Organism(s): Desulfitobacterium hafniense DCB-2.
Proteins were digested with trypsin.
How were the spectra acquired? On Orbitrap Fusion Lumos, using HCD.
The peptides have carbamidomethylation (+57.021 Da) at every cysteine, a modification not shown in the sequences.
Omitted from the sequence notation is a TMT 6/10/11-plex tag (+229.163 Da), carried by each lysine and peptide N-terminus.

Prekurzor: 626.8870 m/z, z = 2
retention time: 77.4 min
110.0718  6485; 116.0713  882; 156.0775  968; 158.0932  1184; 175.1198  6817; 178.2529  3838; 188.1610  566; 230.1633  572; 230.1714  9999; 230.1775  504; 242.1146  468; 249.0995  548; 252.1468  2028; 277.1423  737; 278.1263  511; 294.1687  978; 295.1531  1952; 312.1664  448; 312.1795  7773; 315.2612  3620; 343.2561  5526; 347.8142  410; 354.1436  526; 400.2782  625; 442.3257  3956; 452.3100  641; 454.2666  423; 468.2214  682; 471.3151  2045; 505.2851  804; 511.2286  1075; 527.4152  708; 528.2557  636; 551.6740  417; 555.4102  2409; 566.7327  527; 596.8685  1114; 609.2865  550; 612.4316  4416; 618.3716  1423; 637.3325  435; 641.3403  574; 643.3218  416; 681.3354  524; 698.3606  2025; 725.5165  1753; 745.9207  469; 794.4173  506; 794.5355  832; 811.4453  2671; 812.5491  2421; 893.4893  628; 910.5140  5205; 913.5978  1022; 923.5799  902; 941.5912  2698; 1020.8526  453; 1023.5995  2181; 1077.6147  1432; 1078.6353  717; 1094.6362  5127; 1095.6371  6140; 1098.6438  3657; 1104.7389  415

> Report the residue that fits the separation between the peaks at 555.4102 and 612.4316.
Measured gap 57.0214 versus residue mass 57.0215: a match to glycine (G).

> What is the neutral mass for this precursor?
Subtract 1.00728 from the m/z and multiply the result by 2: 1251.759 Da.

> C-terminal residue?
Residue: arginine (R).

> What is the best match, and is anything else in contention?
IVLGISEHR
Assignment confidence: firm, 99%

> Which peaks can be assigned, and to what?
- 110.0718: immonium H
- 158.0932: y_1-NH3
- 175.1198: y_1
- 230.1714: intact tag
- 294.1687: y_2-H2O
- 295.1531: y_2-NH3
- 312.1664: y_5-H2O^2
- 312.1795: y_2
- 315.2612: a_1
- 343.2561: b_1
- 354.1436: int(SEH)
- 442.3257: b_2
- 511.2286: y_4-NH3
- 527.4152: a_3
- 528.2557: y_4
- 555.4102: b_3
- 612.4316: b_4
- 618.3716: parent-NH3^2
- 641.3403: y_5
- 681.3354: y_6-NH3
- 698.3606: y_6
- 725.5165: b_5
- 794.4173: y_7-NH3
- 794.5355: b_6-H2O
- 811.4453: y_7
- 812.5491: b_6
- 893.4893: y_8-NH3
- 910.5140: y_8
- 913.5978: a_7
- 923.5799: b_7-H2O
- 941.5912: b_7

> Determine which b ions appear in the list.
b1, b2, b3, b4, b5, b6 and b7.

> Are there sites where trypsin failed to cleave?
No missed cleavages.